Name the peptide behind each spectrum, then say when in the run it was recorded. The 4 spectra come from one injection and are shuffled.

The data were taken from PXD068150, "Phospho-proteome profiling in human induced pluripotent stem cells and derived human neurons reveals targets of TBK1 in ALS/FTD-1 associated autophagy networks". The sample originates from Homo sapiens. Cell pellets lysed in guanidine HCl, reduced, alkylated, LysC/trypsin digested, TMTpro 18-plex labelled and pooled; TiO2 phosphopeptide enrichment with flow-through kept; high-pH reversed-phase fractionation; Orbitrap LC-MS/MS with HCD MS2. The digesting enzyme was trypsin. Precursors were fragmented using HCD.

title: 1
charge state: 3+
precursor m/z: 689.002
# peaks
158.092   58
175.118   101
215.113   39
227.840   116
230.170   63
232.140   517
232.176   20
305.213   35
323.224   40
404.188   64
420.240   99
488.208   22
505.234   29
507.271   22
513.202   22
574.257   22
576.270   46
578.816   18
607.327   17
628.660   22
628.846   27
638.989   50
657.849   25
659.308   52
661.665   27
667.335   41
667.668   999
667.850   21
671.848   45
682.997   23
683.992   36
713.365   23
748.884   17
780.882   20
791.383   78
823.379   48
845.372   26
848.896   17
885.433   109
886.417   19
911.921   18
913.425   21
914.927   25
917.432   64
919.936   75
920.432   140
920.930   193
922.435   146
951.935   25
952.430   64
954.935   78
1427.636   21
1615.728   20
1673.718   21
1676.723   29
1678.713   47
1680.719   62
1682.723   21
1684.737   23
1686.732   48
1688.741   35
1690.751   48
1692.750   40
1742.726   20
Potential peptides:
  [TMTpro]-DSC[Carbamidomethyl]GK[TMTpro]GEM[Oxidation]ATGN[Deamidated]GR (confidence 99%)
Ion assignments:
* 667.668 = prec-CH4SO+++
* 232.140 = y2+
* 175.118 = y1+
* 420.240 = b1+
* 791.383 = y13-CH4SO++
* 404.188 = y4+
* 917.432 = b12++
* 158.092 = y1-NH3+
* 659.308 = y7-CH4SO+
* 823.379 = y13++
* 576.270 = y6+
* 671.848 = b7++
* 215.113 = y2-NH3+
* 305.213 = cleaved tag
* 505.234 = y5+
* 845.372 = y9-CH4SO+
* 682.997 = prec-H2O+++
* 488.208 = y5-NH3+
* 507.271 = b2+
* 780.882 = b9++
* 578.816 = b5++
* 607.327 = b6++
Elution time: 75.6 minutes

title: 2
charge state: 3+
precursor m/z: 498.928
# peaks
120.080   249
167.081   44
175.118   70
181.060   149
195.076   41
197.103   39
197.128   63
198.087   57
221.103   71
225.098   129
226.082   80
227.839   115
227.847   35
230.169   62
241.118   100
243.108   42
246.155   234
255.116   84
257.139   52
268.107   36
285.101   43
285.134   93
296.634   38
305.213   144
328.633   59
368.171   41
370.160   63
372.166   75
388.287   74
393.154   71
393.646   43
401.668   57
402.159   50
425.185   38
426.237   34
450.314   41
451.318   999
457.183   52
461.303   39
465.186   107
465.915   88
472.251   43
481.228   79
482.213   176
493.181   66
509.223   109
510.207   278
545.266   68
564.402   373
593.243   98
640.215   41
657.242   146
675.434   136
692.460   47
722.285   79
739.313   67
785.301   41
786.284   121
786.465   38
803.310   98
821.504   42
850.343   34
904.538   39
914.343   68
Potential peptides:
  QNFHM[Oxidation]EQLK[TMTpro] (confidence 99%)
Ion assignments:
* 451.318 = y1+
* 564.402 = y2+
* 510.207 = b4-NH3+
* 120.080 = imm(F)
* 657.242 = b5-NH3+
* 305.213 = cleaved tag
* 675.434 = y3-NH3+
* 225.098 = b2-H2O+
* 786.284 = b6-NH3+
* 509.223 = b4-H2O+
* 803.310 = b6+
* 285.134 = int(FH)
* 255.116 = b4-H2O++
* 226.082 = b2-NH3+
* 372.166 = b3-H2O+
* 393.154 = b6-H2O++
* 914.343 = b7-NH3+
* 739.313 = b6-CH4SO+
* 328.633 = b5-H2O++
* 457.183 = b7-H2O++
* 257.139 = int(FH-CO)
* 402.159 = b6++
* 692.460 = y3+
* 393.646 = b6-NH3++
* 285.101 = int(HM[Oxidation])
* 243.108 = b2+
* 821.504 = y4+
* 785.301 = b6-H2O+
* 904.538 = y5-CH4SO+
Elution time: 83.7 minutes

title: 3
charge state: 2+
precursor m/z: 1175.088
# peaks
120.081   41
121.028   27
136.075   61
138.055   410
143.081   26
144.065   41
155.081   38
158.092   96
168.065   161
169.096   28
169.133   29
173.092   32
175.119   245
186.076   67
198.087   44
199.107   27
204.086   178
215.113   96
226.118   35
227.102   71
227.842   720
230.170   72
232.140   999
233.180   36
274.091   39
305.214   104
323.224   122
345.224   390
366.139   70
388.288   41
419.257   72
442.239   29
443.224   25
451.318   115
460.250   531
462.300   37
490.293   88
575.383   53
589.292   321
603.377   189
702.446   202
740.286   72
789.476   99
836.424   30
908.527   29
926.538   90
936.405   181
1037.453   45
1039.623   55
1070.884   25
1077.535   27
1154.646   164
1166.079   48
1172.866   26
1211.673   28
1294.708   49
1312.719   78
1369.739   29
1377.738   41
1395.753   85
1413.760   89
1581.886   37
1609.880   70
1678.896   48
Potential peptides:
  [TMTpro]-NALVSHLDGTTPVC[Trioxidation]EDIGR (confidence 90%)
Ion assignments:
* 232.140 = y2+
* 460.250 = y4+
* 345.224 = y3+
* 589.292 = y5+
* 175.119 = y1+
* 702.446 = b4+
* 603.377 = b3+
* 936.405 = y8+
* 1154.646 = b8+
* 305.214 = cleaved tag
* 789.476 = b5+
* 215.113 = y2-NH3+
* 158.092 = y1-NH3+
* 926.538 = b6+
* 1413.760 = b11+
* 490.293 = b2+
* 1395.753 = b11-H2O+
* 1312.719 = b10+
* 419.257 = b1+
* 740.286 = y6+
* 1609.880 = b13+
* 1039.623 = b7+
* 575.383 = a3+
* 1294.708 = b10-H2O+
* 1166.079 = prec-H2O++
* 1037.453 = y9+
* 462.300 = a2+
* 1581.886 = a13+
* 908.527 = b6-H2O+
* 442.239 = y4-H2O+
* 1211.673 = b9+
* 199.107 = int(TP)
* 443.224 = y4-NH3+
Elution time: 154.2 minutes

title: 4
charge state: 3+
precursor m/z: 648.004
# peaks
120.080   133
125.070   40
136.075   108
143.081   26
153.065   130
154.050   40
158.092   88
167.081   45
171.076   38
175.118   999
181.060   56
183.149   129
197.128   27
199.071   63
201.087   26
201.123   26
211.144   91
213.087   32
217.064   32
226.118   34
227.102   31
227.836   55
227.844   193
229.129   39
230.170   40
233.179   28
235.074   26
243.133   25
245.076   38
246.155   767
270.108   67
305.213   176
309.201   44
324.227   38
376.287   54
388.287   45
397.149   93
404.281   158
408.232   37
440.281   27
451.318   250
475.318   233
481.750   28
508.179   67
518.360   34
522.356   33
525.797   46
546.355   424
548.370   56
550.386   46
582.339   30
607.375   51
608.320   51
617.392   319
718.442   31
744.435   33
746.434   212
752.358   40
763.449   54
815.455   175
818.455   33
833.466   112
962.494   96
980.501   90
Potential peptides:
  [TMTpro]-VAAAESM[Oxidation]PLLLEC[Trioxidation]AR (confidence 90%)
Ion assignments:
* 175.118 = y1+
* 246.155 = y2+
* 546.355 = b3+
* 617.392 = b4+
* 475.318 = b2+
* 746.434 = b5+
* 305.213 = cleaved tag
* 815.455 = b6-H2O+
* 404.281 = b1+
* 183.149 = int(PL-CO)
* 833.466 = b6+
* 962.494 = y8+
* 397.149 = y3+
* 211.144 = int(PL)
* 980.501 = b7+
* 158.092 = y1-NH3+
* 508.179 = y4-H2O+
* 376.287 = a1+
* 752.358 = y6+
* 229.129 = y2-NH3+
* 324.227 = int(PLL)
* 518.360 = a3+
* 217.064 = int(SM[Oxidation]-H2O)
* 718.442 = a5+
* 481.750 = y8++
* 201.087 = int(AE)
* 143.081 = int(AA)
* 235.074 = int(SM[Oxidation])
* 243.133 = int(LE)
Elution time: 170.7 minutes